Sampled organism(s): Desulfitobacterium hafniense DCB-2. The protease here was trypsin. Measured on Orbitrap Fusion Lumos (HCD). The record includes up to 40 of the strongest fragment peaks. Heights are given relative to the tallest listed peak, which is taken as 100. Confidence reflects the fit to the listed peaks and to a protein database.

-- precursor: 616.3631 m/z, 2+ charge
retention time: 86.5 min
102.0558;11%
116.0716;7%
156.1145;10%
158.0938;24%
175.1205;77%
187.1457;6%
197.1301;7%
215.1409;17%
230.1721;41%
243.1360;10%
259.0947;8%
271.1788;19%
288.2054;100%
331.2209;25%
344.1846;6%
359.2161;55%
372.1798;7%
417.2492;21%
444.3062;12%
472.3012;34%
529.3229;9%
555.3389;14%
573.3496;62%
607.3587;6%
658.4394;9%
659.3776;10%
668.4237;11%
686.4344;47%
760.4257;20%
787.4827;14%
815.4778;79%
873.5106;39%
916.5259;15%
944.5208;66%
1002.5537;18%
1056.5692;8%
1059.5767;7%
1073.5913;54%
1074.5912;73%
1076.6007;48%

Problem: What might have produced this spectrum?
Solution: (+229.16)-EITLEELR (very strong)

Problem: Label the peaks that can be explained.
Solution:
ion	m/z
imm(E)	102.0558
y1-NH3	158.0938
y1	175.1205
internal-IT-CO	187.1457
internal-IT-H2O	197.1301
internal-IT	215.1409
tag ion	230.1721
internal-LE	243.1360
internal-EE	259.0947
y2-NH3	271.1788
y2	288.2054
a1	331.2209
internal-TLE	344.1846
b1	359.2161
internal-LEE	372.1798
y3	417.2492
a2	444.3062
b2	472.3012
b3-H2O	555.3389
b3	573.3496
prec-H2O 2+	607.3587
a4	658.4394
y5	659.3776
b4-H2O	668.4237
b4	686.4344
y6	760.4257
a5	787.4827
b5	815.4778
y7	873.5106
a6	916.5259
b6	944.5208

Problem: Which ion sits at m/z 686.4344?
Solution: The ion b4 gives the peak at m/z 686.4344; it corresponds to the first 4 residues (EITL), charge 1+.

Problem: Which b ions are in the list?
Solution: b1, b2, b3, b4, b5 and b6.